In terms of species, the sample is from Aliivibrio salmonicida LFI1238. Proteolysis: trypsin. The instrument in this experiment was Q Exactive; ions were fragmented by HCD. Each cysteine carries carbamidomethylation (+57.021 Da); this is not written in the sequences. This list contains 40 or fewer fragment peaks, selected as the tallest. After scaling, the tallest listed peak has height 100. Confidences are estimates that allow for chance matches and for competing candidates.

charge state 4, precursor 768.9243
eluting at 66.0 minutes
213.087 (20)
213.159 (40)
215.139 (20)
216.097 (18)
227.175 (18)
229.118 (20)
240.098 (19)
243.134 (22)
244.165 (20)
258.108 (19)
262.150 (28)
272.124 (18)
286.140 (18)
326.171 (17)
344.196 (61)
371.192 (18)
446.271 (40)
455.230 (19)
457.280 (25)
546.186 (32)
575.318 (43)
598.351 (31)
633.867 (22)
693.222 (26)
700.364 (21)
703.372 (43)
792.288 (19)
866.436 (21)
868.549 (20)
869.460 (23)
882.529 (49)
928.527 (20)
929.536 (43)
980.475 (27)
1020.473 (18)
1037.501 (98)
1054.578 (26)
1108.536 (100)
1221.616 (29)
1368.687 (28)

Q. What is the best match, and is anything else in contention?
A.
1. VLAEKVEILAEALEPVFIAGNYQEALSR (99%)

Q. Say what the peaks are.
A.
ion	m/z
y2	262.15
y4	446.27
y5	575.32
y6	703.37
y7	866.44
y8	980.48
y9	1037.50
y10	1108.54
y11	1221.62
y12	1368.69
b2	213.16
b8	882.53
b11²⁺	598.35
b12²⁺	633.87
y9-NH3	1020.47
internal EI-CO	215.14
internal IL	227.18
internal VE	229.12
internal QE-H2O	240.10
internal EI	243.13
internal QE	258.11
internal AEA	272.12
internal EPV	326.17
internal PVF	344.20
internal PVFI	457.28